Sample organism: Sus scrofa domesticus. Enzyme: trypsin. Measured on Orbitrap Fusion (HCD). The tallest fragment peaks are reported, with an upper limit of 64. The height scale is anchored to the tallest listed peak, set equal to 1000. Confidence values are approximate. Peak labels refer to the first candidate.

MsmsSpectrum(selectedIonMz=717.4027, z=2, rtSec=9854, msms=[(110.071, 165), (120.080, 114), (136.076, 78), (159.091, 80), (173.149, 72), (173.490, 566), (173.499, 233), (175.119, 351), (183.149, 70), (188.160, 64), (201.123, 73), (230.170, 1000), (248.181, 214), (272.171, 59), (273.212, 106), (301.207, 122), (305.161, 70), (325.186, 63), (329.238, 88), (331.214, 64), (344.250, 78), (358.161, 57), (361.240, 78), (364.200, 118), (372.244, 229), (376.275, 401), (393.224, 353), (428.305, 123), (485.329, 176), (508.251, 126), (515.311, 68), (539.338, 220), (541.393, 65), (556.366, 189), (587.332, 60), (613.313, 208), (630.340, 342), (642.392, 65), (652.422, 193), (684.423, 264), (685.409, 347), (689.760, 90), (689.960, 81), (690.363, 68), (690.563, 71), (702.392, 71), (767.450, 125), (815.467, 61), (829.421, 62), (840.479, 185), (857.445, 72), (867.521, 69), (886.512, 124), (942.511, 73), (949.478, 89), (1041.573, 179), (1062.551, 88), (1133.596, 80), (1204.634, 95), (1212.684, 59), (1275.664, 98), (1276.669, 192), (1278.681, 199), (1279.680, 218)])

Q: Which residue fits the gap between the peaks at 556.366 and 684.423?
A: Between the peaks lies a gap of 128.057, matching glutamine (Q), for which the residue mass is 128.059.

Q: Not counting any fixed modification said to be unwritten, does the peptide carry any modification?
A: Yes, as follows: a TMT 6/10/11-plex tag on the N-terminus.

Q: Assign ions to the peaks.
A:
imm. F: 120.08
y1: 175.12
whole tag: 230.17
a1: 273.21
b1: 301.21
y2-NH3: 305.16
a2: 344.25
internal LED: 358.16
b2: 372.24
y3: 393.22
b3: 485.33
y4: 508.25
b4: 556.37
b5: 684.42
y8: 949.48
b8: 1041.57
y9: 1062.55
y10: 1133.60

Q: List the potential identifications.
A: (+229.16)-AALAQLEDAFR 0.99

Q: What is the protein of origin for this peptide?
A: Perilipin-4 (A0A8D1HU09), residues 1749 to 1759; number of other genes with the same peptide: 10.

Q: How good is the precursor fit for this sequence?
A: From the calculated m/z, 717.4011, an error of +2.2 ppm follows.

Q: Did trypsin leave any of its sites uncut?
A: Count: 0.

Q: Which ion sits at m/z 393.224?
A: m/z 393.224 is assigned as y3, that is, the last 3 residues (AFR), charge 1+.